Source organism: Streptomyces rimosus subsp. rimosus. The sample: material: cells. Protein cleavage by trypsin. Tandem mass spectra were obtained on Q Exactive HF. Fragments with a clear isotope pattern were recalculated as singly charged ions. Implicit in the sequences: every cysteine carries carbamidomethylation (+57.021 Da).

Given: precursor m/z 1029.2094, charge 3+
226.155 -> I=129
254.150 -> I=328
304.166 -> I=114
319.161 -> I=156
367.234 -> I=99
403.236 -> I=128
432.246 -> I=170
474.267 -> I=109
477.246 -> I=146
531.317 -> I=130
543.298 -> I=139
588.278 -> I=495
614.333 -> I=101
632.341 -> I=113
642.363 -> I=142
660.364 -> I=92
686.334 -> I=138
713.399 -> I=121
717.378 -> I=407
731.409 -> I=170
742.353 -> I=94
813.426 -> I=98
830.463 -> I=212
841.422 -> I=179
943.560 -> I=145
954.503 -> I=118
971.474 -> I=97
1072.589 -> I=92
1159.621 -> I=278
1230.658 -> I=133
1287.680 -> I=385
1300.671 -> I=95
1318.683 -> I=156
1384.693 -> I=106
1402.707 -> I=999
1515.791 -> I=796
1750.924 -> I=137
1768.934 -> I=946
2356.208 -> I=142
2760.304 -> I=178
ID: VVGFVASAPGFTGQPGVINGASELLGEVLGDK (90%)
Modifications: none | Chemical formula: C139H221N35O44 | Calculated mass: 3084.6132 Da | Mass error: -2.2 ppm | Bonds covered: 12 of 31 | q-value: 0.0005 | Protein's organism: Streptomyces rimosus | Observed mass: 3084.606 Da | Order not fixed by the main ion series: V1-F4, V5-A8, P9-Q14, P15-N19, E23-L24, G26-E27, G30-K32
Peak annotations: 254.150 = PGV internal, 304.166 = VGF internal, 319.161 = y3, 367.234 = PGVI internal, 403.236 = b4, 432.246 = y4, 531.317 = y5, 588.278 = PGFTGQ internal, 642.363 = b7-H2O, 713.399 = b8-H2O, 717.378 = y7, 731.409 = b8, 830.463 = y8, 1072.589 = y10, 1159.621 = y11, 1230.658 = y12, 1287.680 = y13, 1300.671 = b14-H2O, 1318.683 = b14, 1384.693 = y14-NH3, 1750.924 = y18-NH3